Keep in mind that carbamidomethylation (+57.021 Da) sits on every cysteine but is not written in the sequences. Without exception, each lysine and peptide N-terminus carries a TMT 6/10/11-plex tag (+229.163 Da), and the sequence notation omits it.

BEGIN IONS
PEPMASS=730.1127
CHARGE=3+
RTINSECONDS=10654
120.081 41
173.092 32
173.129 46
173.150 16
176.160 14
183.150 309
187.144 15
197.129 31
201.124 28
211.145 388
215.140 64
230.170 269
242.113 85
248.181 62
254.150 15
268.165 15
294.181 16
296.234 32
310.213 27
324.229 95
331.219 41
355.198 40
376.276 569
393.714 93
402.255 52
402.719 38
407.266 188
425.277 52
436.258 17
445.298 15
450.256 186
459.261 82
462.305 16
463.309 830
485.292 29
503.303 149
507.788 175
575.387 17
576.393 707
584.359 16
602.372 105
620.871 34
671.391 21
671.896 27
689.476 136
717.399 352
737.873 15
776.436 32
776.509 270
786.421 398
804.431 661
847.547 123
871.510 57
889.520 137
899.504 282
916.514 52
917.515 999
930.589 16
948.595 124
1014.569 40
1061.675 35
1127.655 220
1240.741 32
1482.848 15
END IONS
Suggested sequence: TATVDSLPLITASILSK
P(correct): 0.99
Mods: only the fixed ones
Monoisotopic mass: 2187.3132 Da
Matched intensity: 85%
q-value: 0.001
Source protein: Thymidine phosphorylase (TYMP, P19971)
Protein positions: 205-221
Taxon: Homo sapiens
Peak assignments:
int(AT) 173.092
int(TV-CO) 173.129
int(LP-CO) 183.150
int(IT-CO) 187.144
int(IT-H2O) 197.129
int(TV) 201.124
int(LP) 211.145
int(IT) 215.140
cleaved tag 230.170
int(LPL) 324.229
b1 331.219
y1 376.276
b2 402.255
int(PLIT) 425.277
y2-H2O 445.298
y2 463.309
b3-H2O 485.292
b3 503.303
y3 576.393
b4-H2O 584.359
b4 602.372
y4 689.476
b5 717.399
a6 776.436
y5 776.509
b6-H2O 786.421
b6 804.431
y6 847.547
a7 889.520
b7-H2O 899.504
b7 917.515
y7-H2O 930.589
y7 948.595
b8 1014.569
y8 1061.675
b9 1127.655
b10 1240.741

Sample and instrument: This one is from Homo sapiens. Conditions of this sample: material: lung tissue; clinical group: never-smoker lung adenocarcinoma without EGFR or ALK alteration; extract: tryptic peptides, high-pH reversed-phase fraction, global proteome; fraction: 24. The enzyme used for digestion was trypsin. Run on Q Exactive, fragmented with HCD.